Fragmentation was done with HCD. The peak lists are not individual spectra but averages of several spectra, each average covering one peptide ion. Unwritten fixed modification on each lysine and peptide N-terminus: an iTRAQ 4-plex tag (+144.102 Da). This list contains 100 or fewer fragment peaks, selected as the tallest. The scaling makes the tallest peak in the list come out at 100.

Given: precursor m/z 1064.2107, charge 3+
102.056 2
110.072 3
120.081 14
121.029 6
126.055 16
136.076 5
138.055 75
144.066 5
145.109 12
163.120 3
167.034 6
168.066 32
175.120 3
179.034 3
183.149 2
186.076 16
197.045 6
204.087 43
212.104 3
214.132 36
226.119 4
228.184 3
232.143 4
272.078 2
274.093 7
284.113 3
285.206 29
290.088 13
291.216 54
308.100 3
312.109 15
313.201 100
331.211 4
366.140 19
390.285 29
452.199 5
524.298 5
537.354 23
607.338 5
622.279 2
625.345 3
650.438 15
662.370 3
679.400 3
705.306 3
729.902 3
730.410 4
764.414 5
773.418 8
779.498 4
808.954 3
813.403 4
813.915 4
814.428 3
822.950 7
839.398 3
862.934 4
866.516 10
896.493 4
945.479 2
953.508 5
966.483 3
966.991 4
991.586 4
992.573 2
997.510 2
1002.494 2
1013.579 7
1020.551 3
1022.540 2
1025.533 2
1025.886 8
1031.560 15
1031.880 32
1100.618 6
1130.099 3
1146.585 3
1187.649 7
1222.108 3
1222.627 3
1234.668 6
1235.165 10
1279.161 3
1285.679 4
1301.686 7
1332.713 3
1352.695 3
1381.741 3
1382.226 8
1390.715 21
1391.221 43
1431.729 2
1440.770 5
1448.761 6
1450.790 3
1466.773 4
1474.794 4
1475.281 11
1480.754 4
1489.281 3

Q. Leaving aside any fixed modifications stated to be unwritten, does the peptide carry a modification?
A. Modified: yes (phosphorylation on S1).

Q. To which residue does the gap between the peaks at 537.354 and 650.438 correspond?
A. The peaks are 113.084 apart, matching leucine or isoleucine (L/I) with residue mass 113.084.

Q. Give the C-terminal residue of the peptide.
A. It is lysine (K).

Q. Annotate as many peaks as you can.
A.
- y1 +K, 291.216
- y2 +V, 390.285
- y3 +F, 537.354
- y4 +L, 650.438
- y6 +SE, 866.516
- y7 +F, 1013.579
- y8 +S, 1100.618
- y9 +S, 1187.649
- y10 +N, 1301.686
- y11 +F, 1448.761
- y20^2, 1234.668
- b1 +S[Phospho], 312.109
- b4 +VPN, 622.279
- b15^2, 945.479
- b16^2 +N, 1002.494
- y11-NH3, 1431.729
- y23-H2O^2, 1381.741
- y23-NH3^2, 1382.226
- b2-H3PO4, 313.201
- b4-H3PO4, 524.298
- b5-H3PO4, 625.345
- b5-H2O, 705.306
- b8-H3PO4, 991.586
- b12-H3PO4^2, 729.902
- b13-H3PO4^2, 773.418
- b13-H2O^2, 813.403
- b14-H3PO4^2, 822.950
- b14-H2O^2, 862.934
- b15-H3PO4^2, 896.493
- b16-H3PO4^2, 953.508
- b21-H3PO4^2, 1222.108
- a1, 284.113
- prec-H3PO4^3, 1031.560
- internal PN, 212.104
- internal PNTPLR, 679.400
- imm E, 102.056
- imm F, 120.081
- intact tag, 145.109
- b12-H3PO4^2 isotope, 730.410
- b13-H2O^2 isotope, 813.915
- b13-H2O^2 2nd isotope, 814.428
- b8-H3PO4 isotope, 992.573
- prec-H3PO4^3 isotope, 1031.880
- b21-H3PO4^2 isotope, 1222.627
- y20^2 isotope, 1235.165

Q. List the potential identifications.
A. S[Phospho]VPNTPLRPNQQSVFNSSFSELFVK (high)